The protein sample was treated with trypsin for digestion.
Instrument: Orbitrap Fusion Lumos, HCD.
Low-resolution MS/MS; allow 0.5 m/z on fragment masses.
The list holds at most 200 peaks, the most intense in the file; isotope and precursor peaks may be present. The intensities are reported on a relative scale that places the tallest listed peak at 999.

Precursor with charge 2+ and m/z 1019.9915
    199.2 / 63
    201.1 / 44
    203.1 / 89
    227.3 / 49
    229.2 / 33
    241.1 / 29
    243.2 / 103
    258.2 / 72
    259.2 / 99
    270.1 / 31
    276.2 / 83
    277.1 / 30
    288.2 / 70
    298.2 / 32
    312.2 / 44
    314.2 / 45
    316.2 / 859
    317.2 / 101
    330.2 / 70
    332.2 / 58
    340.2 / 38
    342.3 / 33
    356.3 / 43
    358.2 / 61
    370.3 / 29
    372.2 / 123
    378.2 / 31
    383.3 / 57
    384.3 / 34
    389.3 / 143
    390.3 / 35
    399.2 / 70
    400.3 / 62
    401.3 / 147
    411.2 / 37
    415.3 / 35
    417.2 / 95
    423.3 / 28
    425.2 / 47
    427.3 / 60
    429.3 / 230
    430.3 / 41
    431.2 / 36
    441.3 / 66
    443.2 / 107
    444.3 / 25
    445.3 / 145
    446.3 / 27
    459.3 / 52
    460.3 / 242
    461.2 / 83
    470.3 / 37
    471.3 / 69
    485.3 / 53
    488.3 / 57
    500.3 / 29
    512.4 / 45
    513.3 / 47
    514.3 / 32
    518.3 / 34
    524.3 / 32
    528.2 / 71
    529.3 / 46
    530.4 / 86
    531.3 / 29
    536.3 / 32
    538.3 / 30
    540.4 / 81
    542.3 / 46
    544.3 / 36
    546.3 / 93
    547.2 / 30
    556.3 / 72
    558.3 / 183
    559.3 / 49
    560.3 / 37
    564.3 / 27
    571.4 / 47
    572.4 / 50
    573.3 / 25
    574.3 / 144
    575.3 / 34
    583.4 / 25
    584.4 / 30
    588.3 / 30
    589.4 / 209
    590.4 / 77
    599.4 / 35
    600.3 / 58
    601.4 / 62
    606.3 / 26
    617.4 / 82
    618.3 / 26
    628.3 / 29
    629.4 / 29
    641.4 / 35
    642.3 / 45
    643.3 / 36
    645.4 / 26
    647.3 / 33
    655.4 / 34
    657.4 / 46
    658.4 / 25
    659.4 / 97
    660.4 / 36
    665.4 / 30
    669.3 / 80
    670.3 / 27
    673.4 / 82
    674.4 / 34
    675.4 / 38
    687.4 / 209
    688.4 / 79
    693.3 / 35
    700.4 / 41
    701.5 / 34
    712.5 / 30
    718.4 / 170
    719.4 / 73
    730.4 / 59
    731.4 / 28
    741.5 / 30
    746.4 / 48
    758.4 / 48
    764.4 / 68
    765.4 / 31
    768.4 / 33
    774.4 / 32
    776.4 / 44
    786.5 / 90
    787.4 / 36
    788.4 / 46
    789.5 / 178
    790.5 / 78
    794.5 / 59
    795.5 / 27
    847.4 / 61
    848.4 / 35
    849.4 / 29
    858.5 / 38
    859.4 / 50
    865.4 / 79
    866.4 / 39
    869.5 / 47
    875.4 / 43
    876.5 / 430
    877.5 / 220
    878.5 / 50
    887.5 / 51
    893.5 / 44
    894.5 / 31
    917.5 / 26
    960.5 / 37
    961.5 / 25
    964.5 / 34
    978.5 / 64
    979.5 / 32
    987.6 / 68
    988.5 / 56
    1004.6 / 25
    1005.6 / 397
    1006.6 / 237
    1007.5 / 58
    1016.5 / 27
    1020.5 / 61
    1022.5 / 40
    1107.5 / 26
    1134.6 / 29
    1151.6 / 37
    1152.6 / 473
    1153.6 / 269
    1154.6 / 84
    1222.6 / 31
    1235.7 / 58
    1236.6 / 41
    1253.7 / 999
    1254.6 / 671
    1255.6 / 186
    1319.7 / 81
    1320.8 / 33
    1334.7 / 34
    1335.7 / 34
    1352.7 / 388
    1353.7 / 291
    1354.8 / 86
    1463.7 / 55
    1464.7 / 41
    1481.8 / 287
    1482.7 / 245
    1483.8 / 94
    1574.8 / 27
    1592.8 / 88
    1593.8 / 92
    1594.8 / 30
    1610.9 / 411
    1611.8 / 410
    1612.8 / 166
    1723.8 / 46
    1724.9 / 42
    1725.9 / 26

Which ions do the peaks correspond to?
b2 (203.1); y2-H2O (258.2); y2-NH3 (259.2); y2 (276.2); b3-H2O (298.2); b3 (316.2); y3-NH3 (372.2); y3 (389.3); y3 13C (390.3); a4 (401.3); b4-H2O (411.2); b4 (429.3); b4 13C (430.3); y4-NH3 (443.2); y4-NH3 13C (444.3); y4 (460.3); y4 13C (461.2); a5 (530.4); b5-H2O (540.4); b5 (558.3); b5 13C (559.3); y5-H2O (571.4); y5-NH3 (572.4); y5-NH3 13C (573.3); y5 (589.4); y5 13C (590.4); a6 (659.4); b6-H2O (669.3); b6-H2O 13C (670.3); b6 (687.4); b6 13C (688.4); y6-H2O (700.4); y6 (718.4); y6 13C (719.4); a7 (758.4); b7-H2O (768.4); b7 (786.5); b7 13C (787.4); y7 (789.5); y7 13C (790.5); y8-H2O (858.5); b8-H2O (869.5); y8 (876.5); y8 13C (877.5); b8 (887.5); y9-H2O (987.6); y9 (1005.6); y9 13C (1006.6); y10-H2O (1134.6); y10 (1152.6); y10 13C (1153.6); y11-H2O (1235.7); y11 (1253.7); y11 13C (1254.6); y12-H2O (1334.7); y12 (1352.7); y12 13C (1353.7); y13 (1481.8); y13 13C (1482.7); y14-H2O (1592.8); y14 (1610.9); y14 13C (1611.8); y15 (1723.8); y15 13C (1724.9)

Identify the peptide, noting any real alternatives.
SDLIEEVTFESAEEALEK (0.99)